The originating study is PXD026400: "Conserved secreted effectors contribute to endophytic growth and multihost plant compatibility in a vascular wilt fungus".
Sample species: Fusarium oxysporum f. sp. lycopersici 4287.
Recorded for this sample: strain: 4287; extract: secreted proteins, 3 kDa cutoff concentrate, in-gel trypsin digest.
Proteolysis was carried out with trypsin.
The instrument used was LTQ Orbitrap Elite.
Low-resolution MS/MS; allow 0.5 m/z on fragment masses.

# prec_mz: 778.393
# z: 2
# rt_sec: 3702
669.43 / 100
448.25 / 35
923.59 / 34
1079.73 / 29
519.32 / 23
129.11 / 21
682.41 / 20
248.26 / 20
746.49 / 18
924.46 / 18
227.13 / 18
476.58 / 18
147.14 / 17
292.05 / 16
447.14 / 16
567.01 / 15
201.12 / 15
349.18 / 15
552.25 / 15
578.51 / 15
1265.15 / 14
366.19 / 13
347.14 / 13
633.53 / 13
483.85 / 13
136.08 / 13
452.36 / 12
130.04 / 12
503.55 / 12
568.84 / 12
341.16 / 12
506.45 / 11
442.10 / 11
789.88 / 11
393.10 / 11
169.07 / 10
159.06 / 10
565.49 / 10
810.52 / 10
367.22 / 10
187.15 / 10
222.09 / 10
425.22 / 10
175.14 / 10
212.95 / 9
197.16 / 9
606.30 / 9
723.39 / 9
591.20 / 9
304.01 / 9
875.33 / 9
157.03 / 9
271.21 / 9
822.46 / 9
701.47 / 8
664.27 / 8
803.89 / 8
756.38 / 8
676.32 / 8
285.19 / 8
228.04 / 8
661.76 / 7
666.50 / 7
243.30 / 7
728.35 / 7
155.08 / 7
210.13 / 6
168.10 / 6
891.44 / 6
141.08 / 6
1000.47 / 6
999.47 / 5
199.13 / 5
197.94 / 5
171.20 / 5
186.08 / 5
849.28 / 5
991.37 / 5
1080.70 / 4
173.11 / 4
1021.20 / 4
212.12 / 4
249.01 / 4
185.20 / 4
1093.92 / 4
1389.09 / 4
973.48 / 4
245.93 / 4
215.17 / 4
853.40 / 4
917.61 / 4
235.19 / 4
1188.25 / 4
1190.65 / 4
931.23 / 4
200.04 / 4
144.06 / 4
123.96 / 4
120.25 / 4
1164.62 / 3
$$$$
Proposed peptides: {"SGM[Oxidation]GQGVLQYATVTK": "near certain, 99%"}
Chemical formula: C66H110N18O23S
Calculated monoisotopic mass: 1554.7712 Da
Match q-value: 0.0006
Source protein: Cell wall protein PhiA (FOXG_18408, A0A0J9UHV8)
Organism: Fusarium oxysporum
Precursor neutral mass: 1554.771 Da
Order taken from the database: S1-M3, G6-V7
Peak identities: 129.11: y1-H2O, 136.08: Imm-Y, 147.14: y1, 248.26: y2, 292.05: b3, 347.14: y3, 349.18: b4, 448.25: y4, 519.32: y5, 682.41: y6, 728.35: b8-H2O, 746.49: b8, 810.52: y7, 923.59: y8, 924.46: y8 13C, 1079.73: y10, 1080.70: y10 13C, 1190.65: y11-NH3